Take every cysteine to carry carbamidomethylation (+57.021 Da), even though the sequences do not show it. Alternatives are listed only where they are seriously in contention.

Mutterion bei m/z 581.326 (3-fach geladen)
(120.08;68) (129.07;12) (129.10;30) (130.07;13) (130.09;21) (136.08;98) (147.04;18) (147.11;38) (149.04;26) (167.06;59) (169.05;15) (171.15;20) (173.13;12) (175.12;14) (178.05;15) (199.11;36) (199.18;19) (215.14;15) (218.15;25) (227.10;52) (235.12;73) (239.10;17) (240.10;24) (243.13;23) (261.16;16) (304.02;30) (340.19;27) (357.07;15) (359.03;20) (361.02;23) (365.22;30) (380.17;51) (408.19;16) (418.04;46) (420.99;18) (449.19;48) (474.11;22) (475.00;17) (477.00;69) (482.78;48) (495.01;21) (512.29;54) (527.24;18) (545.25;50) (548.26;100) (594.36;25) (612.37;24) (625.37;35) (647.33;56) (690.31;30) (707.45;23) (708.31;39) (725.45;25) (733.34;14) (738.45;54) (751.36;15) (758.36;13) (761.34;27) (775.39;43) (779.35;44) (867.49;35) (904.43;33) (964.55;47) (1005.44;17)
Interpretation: QIVLTGILEQVVNCR
Chance of being right: 0.99
Alternatives: none
Modified residues: only the fixed ones
Monoisotopic mass: 1740.9556 Da
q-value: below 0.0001
Source protein: Vacuolar protein sorting-associated protein 35 (VPS35, Q96QK1)
Location: 240-254
Taxon: Homo sapiens
Annotation: 548.26 -> y4 | 647.33 -> y5 | 449.19 -> y3 | 775.39 -> y6 | 904.43 -> y7 | 725.45 -> b7 | 594.36 -> b6-H2O | 612.37 -> b6 | 707.45 -> b7-H2O | 175.12 -> y1 | 758.36 -> y6-NH3
Likely also present: HPYFYAPELLFFAK, 3+, precursor 581.64. Ions: 147.11 -> y1 | 218.15 -> y2 | 235.12 -> b2 | 365.22 -> y3 | 512.29 -> y4 | 545.25 -> b4 | 625.37 -> y5 | 708.31 -> b5 | 738.45 -> y6 | 779.35 -> b6 | 867.49 -> y7 | 964.55 -> y8 | 1005.44 -> b8

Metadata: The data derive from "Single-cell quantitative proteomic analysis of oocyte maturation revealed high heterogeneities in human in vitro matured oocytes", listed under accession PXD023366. Source organism: Homo sapiens. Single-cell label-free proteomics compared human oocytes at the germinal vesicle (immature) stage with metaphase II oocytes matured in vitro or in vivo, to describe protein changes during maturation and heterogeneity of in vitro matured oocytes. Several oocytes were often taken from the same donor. Conditions of this sample: material: oocyte (single cell); time: metaphase II; treatment: in vitro maturation. The proteins had been digested by trypsin. Measured on Q Exactive HF (HCD).